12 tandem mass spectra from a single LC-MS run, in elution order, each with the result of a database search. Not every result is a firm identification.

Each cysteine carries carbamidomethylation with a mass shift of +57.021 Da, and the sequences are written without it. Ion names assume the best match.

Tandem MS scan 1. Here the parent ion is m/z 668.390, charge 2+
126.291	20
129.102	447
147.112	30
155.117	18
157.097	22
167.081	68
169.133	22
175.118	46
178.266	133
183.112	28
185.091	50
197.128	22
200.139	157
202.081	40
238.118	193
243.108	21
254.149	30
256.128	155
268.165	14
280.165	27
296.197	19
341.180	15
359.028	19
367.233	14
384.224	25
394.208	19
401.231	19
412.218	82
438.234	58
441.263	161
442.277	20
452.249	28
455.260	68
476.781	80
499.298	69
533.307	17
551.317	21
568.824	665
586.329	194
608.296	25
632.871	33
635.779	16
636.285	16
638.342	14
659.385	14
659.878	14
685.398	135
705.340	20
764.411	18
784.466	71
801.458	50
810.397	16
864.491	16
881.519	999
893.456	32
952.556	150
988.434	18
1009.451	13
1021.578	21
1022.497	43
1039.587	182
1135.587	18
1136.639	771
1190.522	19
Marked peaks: 157.097 -> internal PS-CO, 167.081 -> internal PS-H2O, 169.133 -> internal PV-CO, 175.118 -> y1+, 183.112 -> b2-NH3+, 185.091 -> internal PS, 197.128 -> internal PV, 200.139 -> b2+, 238.118 -> internal PSA-H2O, 256.128 -> internal PSA, 268.165 -> internal APV, 280.165 -> b3-NH3+, 296.197 -> internal PVV, 341.180 -> internal VSGP, 367.233 -> internal APVV, 384.224 -> b4+, 438.234 -> b5-NH3+, 441.263 -> y9++, 442.277 -> y4+, 452.249 -> internal PSAPV, 455.260 -> b5+, 476.781 -> y10++, 499.298 -> y5+, 551.317 -> internal PSAPVV, 568.824 -> y12++, 586.329 -> y6+, 632.871 -> y13++, 659.385 -> precursor-H2O++, 659.878 -> precursor-NH3++, 685.398 -> y7+, 784.466 -> y8+, 864.491 -> y9-NH3+, 881.519 -> y9+, 952.556 -> y10+, 1021.578 -> y11-H2O+, 1039.587 -> y11+, 1136.639 -> y12+
Interpretation: AKPSAPVVSGPAVR, probability 0.99
Molecular formula: C59H102N18O17
Matched intensity: 79%
Order not fixed by the main ion series: P11-V13
Probable second peptide in the scan: SNIEETTISSQK, 2+, precursor 668.83. Ions: 147.112 -> y1+, 202.081 -> b2+, 764.411 -> y7+, 893.456 -> y8+, 1022.497 -> y9+, 1135.587 -> y10+

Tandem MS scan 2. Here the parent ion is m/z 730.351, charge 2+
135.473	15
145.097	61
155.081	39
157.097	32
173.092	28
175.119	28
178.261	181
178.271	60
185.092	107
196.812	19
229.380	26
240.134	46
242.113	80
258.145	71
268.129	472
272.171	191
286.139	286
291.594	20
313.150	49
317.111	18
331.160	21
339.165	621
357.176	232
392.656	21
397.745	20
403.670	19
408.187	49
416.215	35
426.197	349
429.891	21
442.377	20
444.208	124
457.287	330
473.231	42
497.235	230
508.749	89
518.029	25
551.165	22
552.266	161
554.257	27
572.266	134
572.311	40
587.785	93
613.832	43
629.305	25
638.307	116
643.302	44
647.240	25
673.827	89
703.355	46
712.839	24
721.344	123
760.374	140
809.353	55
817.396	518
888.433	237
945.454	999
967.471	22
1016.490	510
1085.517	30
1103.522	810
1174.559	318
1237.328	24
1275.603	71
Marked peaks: 145.097 -> internal AT-CO, 155.081 -> internal AT-H2O, 157.097 -> a2+, 173.092 -> internal AT, 175.119 -> y1+, 185.092 -> b2+, 258.145 -> a3+, 268.129 -> b3-H2O+, 272.171 -> y2+, 286.139 -> b3+, 331.160 -> internal ATAS, 339.165 -> b4-H2O+, 357.176 -> b4+, 416.215 -> a5+, 426.197 -> b5-H2O+, 444.208 -> b5+, 457.287 -> y4+, 473.231 -> y10++, 497.235 -> b6-H2O+, 508.749 -> y11++, 552.266 -> y12++, 554.257 -> b7-H2O+, 572.266 -> b7+, 572.311 -> y5+, 587.785 -> y13++, 629.305 -> y14-H2O++, 638.307 -> y14++, 643.302 -> b8+, 673.827 -> y15++, 703.355 -> y6+, 721.344 -> precursor-H2O++, 760.374 -> y7+, 817.396 -> y8+, 888.433 -> y9+, 945.454 -> y10+, 1016.490 -> y11+, 1085.517 -> y12-H2O+, 1103.522 -> y12+, 1174.559 -> y13+, 1275.603 -> y14+
Interpretation: [Acetyl]-AATASAGAGGMDGKPR, probability 0.99
Molecular formula: C58H98N20O22S
Matched intensity: 90%
Order not fixed by the main ion series: G13-K14

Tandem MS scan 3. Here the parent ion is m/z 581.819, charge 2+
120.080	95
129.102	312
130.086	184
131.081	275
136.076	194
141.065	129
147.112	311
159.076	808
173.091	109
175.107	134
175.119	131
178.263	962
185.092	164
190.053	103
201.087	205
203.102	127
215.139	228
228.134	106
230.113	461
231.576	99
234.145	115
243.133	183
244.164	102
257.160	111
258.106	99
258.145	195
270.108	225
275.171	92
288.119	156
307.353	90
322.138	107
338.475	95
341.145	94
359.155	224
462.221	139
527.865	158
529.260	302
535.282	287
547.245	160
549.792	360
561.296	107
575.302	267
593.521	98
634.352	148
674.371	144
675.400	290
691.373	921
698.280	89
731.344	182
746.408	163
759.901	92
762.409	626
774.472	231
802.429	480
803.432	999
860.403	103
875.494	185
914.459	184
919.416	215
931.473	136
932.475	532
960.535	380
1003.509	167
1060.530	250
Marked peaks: 129.102 -> y1-H2O+, 130.086 -> y1-NH3+, 147.112 -> y1+, 175.107 -> a2+, 185.092 -> b2-H2O+, 203.102 -> b2+, 234.145 -> y2+, 675.400 -> y7+, 774.472 -> y8+, 960.535 -> y10+
Interpretation: TTGEVVSGVVSK, probability 0.90
Molecular formula: C49H87N13O19
Matched intensity: 15%
Order not fixed by the main ion series: G3-E4, V6-V10
Probable second peptide in the scan: TGAEGAVLDEAK, 2+, precursor 580.79. Ions: 159.076 -> b2+, 230.113 -> b3+, 359.155 -> b4+, 462.221 -> y4+, 575.302 -> y5+, 674.371 -> y6+, 802.429 -> y8+, 931.473 -> y9+

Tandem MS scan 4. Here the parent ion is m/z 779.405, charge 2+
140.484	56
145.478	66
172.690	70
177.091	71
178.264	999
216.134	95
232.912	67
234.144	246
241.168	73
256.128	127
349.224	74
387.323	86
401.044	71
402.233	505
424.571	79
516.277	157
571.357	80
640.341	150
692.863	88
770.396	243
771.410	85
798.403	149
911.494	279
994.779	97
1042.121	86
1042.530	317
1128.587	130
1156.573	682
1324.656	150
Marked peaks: 216.134 -> y2-H2O+, 234.144 -> y2+, 256.128 -> internal PAS, 402.233 -> y4+, 516.277 -> y5+, 640.341 -> b6+, 770.396 -> precursor-H2O++, 798.403 -> b8+, 911.494 -> b9+, 1042.530 -> b10+, 1156.573 -> b11+, 1324.656 -> b13+
Interpretation: RPISADSAIMNPASK, probability 0.90
Molecular formula: C65H112N20O22S
Matched intensity: 58%
Order not fixed by the main ion series: R1-D6, S7-A8, P12-A13, S14-K15

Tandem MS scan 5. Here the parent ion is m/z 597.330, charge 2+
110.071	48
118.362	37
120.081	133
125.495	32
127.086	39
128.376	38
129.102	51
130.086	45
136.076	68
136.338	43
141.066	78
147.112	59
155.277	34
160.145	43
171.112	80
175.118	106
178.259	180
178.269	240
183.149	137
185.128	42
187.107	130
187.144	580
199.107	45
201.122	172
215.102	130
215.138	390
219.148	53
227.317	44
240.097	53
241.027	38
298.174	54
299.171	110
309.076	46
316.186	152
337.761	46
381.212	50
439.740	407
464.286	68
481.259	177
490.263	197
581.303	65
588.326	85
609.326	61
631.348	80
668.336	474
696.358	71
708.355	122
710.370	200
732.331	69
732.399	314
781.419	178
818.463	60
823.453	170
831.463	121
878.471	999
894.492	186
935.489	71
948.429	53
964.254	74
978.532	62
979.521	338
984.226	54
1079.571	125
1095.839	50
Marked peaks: 136.076 -> Imm-Y, 171.112 -> internal TP-CO, 175.118 -> y1+, 187.144 -> a2+, 199.107 -> internal TP, 201.122 -> internal IS, 215.138 -> b2+, 298.174 -> b3-H2O+, 316.186 -> b3+, 439.740 -> y8++, 481.259 -> y9-H2O++, 490.263 -> y9++, 581.303 -> y5+, 588.326 -> precursor-H2O++, 668.336 -> y6+, 781.419 -> y7+, 878.471 -> y8+, 979.521 -> y9+
Interpretation: TLTPISTAYAR, probability 0.99
Molecular formula: C53H88N14O17
Matched intensity: 53%
Order not fixed by the main ion series: T1-L2, T7-A10

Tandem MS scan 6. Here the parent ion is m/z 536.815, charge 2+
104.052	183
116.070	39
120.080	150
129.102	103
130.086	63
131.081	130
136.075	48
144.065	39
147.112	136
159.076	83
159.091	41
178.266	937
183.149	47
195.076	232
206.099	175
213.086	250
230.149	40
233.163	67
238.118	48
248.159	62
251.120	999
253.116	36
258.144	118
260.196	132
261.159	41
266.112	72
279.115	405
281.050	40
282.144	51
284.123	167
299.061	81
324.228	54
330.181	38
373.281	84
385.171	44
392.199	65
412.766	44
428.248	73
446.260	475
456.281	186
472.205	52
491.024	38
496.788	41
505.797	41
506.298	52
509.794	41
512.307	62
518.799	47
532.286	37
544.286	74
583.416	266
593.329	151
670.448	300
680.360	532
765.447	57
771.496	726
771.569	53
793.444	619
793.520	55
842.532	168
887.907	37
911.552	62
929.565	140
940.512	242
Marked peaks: 116.070 -> a1+, 129.102 -> y1-H2O+, 130.086 -> y1-NH3+, 144.065 -> b1+, 147.112 -> y1+, 213.086 -> b2-H2O+, 260.196 -> y2+, 284.123 -> b3-H2O+, 324.228 -> internal PII, 373.281 -> y3+, 385.171 -> b4-H2O+, 412.766 -> y8-H2O++, 456.281 -> y9-H2O++, 472.205 -> b5-H2O+, 583.416 -> y5+, 670.448 -> y6+, 771.496 -> y7+, 842.532 -> y8+, 911.552 -> y9-H2O+, 929.565 -> y9+
Interpretation: [Acetyl]-TSATSPIILK, probability 0.99
Molecular formula: C48H85N11O16
Matched intensity: 31%
Order not fixed by the main ion series: P6-I7
Probable second peptide in the scan: MFLSFPTTK, 2+, precursor 536.28. Ions: 248.159 -> y2+, 279.115 -> b2+, 392.199 -> b3+, 446.260 -> y4+, 593.329 -> y5+, 680.360 -> y6+, 793.444 -> y7+, 940.512 -> y8+

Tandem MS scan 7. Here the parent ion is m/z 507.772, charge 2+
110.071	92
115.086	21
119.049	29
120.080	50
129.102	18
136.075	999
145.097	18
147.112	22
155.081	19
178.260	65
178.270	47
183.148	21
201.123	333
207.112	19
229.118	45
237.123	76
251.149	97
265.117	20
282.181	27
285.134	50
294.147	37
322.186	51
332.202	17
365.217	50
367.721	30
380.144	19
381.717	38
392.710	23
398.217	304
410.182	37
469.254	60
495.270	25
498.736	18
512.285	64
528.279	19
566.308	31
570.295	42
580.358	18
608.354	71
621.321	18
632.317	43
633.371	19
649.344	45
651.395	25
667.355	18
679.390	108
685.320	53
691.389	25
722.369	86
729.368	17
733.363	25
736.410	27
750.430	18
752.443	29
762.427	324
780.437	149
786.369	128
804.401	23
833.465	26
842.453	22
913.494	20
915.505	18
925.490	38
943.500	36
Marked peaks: 120.080 -> Imm-F, 136.075 -> Imm-Y, 145.097 -> a2+, 155.081 -> b2-H2O+, 285.134 -> y4-NH3++, 322.186 -> y2+, 512.285 -> b5-H2O+, 842.453 -> y6+, 925.490 -> y7-H2O+, 943.500 -> y7+
Interpretation: ATQKTYFR, probability 0.90
Molecular formula: C46H71N13O13
Matched intensity: 31%
Order not fixed by the main ion series: Q3-Y6, F7-R8

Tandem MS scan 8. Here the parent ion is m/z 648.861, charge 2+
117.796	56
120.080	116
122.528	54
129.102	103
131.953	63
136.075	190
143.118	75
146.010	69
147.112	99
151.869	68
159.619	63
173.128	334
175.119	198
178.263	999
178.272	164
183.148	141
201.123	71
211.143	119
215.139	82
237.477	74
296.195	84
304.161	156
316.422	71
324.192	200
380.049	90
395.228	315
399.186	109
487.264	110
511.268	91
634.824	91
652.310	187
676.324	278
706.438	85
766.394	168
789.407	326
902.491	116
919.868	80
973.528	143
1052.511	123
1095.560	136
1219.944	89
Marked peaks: 175.119 -> y1+, 296.195 -> a3+, 304.161 -> y2+, 324.192 -> b3+, 395.228 -> b4+, 487.264 -> y8++, 676.324 -> y5+, 789.407 -> y6+, 902.491 -> y7+, 973.528 -> y8+
Interpretation: [Gln->pyro-Glu]-QLVALLKDEER, probability 0.99
Molecular formula: C57H97N15O19
Matched intensity: 31%
Order not fixed by the main ion series: Q1-V3, K7-E9

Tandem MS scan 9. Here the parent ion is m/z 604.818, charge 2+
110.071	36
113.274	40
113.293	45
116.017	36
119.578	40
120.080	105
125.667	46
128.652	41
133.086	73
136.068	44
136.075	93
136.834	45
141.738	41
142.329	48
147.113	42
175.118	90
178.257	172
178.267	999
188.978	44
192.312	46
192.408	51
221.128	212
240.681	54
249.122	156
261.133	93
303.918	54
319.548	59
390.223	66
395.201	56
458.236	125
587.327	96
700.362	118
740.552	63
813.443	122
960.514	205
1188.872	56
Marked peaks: 120.080 -> Imm-F, 175.118 -> y1+, 221.128 -> a2+, 249.122 -> b2+, 458.236 -> y4+, 700.362 -> y6+, 813.443 -> y7+, 960.514 -> y8+
Interpretation: TFFLEIGEPR, probability 0.99
Molecular formula: C57H85N13O16
Matched intensity: 31%
Order not fixed by the main ion series: T1-F2, E5-I6, G7-P9

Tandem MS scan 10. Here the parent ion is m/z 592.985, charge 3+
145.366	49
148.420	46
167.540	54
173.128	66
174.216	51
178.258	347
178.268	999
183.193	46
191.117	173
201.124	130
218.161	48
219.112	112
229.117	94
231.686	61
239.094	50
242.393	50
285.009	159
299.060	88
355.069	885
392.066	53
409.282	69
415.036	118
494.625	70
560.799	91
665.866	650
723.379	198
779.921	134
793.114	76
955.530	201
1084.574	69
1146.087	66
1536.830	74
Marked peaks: 191.117 -> a2+, 219.112 -> b2+, 560.799 -> y9++, 665.866 -> y11++, 723.379 -> y12++, 779.921 -> y13++
Interpretation: AFIDPLGLPDRPFYR, probability 0.90
Molecular formula: C85H125N21O21
Matched intensity: 25%
Order not fixed by the main ion series: A1-F2, P5-L6, G7-R15

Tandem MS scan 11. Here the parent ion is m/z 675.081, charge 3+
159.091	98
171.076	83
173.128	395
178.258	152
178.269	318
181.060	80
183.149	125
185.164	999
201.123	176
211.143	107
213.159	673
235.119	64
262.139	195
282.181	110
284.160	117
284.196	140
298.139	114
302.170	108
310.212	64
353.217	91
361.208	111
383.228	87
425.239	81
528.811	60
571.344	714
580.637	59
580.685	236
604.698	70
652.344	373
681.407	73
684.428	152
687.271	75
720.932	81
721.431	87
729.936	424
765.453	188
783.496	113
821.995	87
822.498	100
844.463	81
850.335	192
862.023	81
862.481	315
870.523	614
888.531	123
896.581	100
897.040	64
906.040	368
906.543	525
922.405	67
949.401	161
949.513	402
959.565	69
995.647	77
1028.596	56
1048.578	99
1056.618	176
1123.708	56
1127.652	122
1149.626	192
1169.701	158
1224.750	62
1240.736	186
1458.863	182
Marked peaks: 183.149 -> internal PL-CO, 185.164 -> a2+, 211.143 -> internal PL, 213.159 -> b2+, 235.119 -> internal PH, 262.139 -> y2+, 282.181 -> internal APL, 284.196 -> b3+, 310.212 -> internal VIP, 353.217 -> internal APLA, 361.208 -> y3+, 425.239 -> internal PLVD, 571.344 -> y5+, 580.685 -> y16+++, 681.407 -> y12++, 684.428 -> y6+, 720.932 -> y13-H2O++, 721.431 -> y13-H2O++ iso1, 729.936 -> y13++, 765.453 -> y14++, 783.496 -> y7+, 821.995 -> y15++, 822.498 -> y15++ iso1, 870.523 -> y16++, 896.581 -> y8+, 897.040 -> y17-H2O++, 906.040 -> y17++, 906.543 -> y17++ iso1, 995.647 -> y9+, 1123.708 -> y10+, 1127.652 -> b11+, 1224.750 -> y11+, 1240.736 -> b12+, 1458.863 -> y13+
Interpretation: LVAPLAPHTQVLVIPLVDK, probability 0.99
Molecular formula: C96H163N23O24
Matched intensity: 62%
Order not fixed by the main ion series: L1-V2, P15-L16, D18-K19
Probable second peptide in the scan: SITVSPIPFFNK, 2+, precursor 675.38. Ions: 201.123 -> b2+, 302.170 -> b3+, 652.344 -> y5+, 862.481 -> y7+, 949.513 -> y8+, 1048.578 -> y9+, 1149.626 -> y10+

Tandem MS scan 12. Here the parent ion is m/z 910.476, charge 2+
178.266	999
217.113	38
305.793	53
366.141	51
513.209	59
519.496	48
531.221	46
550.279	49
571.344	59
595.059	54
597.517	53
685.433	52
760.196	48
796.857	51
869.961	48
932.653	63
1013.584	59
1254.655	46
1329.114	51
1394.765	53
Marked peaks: 366.141 -> b4-H2O+, 513.209 -> b5-H2O+, 531.221 -> b5+, 571.344 -> y5+, 1013.584 -> y9+
Interpretation: [Gln->pyro-Glu]-QNASFLYETVLPVVEK, probability 0.60

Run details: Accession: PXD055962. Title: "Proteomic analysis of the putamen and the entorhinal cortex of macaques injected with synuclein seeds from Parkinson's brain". Recorded for this sample: organism: Papio (baboon). The digestion used trypsin. The instrument was Orbitrap Fusion Lumos, and the fragmentation method was HCD.